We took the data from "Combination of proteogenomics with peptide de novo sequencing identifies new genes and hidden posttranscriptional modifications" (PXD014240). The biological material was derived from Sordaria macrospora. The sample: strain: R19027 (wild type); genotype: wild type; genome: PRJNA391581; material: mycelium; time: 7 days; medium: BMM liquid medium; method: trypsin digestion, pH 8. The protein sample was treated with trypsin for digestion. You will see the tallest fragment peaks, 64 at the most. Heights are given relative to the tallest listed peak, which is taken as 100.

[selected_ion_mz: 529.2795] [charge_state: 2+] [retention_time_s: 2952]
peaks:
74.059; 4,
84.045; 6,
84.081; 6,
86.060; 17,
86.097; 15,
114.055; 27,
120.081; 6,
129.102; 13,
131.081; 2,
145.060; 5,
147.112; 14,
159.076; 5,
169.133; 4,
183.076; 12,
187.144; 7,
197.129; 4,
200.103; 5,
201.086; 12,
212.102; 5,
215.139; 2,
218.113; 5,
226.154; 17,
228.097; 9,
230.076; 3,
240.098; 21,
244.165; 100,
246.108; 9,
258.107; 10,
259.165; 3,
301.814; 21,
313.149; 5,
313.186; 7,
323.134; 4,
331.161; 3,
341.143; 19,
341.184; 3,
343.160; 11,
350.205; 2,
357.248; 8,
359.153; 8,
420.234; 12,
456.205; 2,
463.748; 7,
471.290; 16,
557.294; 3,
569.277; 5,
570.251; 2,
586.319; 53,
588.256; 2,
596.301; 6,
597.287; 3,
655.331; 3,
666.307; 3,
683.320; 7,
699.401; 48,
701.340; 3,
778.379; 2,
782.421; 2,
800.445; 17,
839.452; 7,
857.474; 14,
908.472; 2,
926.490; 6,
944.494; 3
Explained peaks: 147.112 y(1), 244.165 y(2), 357.248 y(3), 471.290 y(4), 586.319 y(5), 699.401 y(6), 350.205 y(6) 2+, 800.445 y(7), 857.474 y(8), 201.086 b(2), 258.107 b(3), 359.153 b(4), 129.102 y(1)-H2O, 226.154 y(2)-H2O, 839.452 y(8)-H2O, 420.234 y(8)-H2O 2+, 183.076 b(2)-H2O, 240.098 b(3)-H2O, 341.143 b(4)-H2O, 331.161 a(4), 131.081 int. GT-CO, 159.076 int. GT, 187.144 int. TL-CO, 197.129 int. TL-H2O, 215.139 int. TL, 230.076 int. DN, 343.160 int. LDN, 74.059 imm T, 84.045 imm E-H2O, 84.081 imm K-NH3, 86.097 imm L/I
Top hit: AEGTLDNLPK, 98%
PTMs: none; Error: -0.7 ppm; Source protein: Phosphotransferase (SMACR_05818, A0A8S8ZJH6); Termini: one end was not made by the enzyme; Order not shown by the fragments: A1-E2